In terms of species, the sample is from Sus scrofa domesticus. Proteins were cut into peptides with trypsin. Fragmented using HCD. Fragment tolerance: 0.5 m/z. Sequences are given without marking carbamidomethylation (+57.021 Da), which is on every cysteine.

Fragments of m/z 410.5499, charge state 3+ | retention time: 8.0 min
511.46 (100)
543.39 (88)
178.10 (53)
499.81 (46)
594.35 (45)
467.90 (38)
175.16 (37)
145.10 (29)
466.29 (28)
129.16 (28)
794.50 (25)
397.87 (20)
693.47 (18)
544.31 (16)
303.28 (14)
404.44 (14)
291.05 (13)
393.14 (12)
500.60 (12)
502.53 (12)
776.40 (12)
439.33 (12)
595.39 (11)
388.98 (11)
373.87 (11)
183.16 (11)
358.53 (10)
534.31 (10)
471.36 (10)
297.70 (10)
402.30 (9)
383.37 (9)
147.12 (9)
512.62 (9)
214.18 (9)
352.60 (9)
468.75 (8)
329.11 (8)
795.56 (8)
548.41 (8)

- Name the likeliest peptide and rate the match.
  GSSGM[Oxidation]TVKYKR, very high

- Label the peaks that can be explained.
  b2 = 145.10; y1 = 175.16; b3-H2O = 214.18; y4++ = 297.70; y2 = 303.28; b8-H2O++ = 373.87; y6++ = 397.87; y3 = 466.29; y7++ = 471.36; y8++ = 499.81; y9++ = 543.39; y4 = 594.35; y4 isotope = 595.39; y5 = 693.47; y6 = 794.50; y6 isotope = 795.56

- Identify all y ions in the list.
  y1, y2, y3, y4, y5, y6, y7, y8 and y9.

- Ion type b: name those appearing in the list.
  b2.

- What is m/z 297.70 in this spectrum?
  m/z 297.70 corresponds to y4++, i.e. the last 4 residues (KYKR), charge 2+.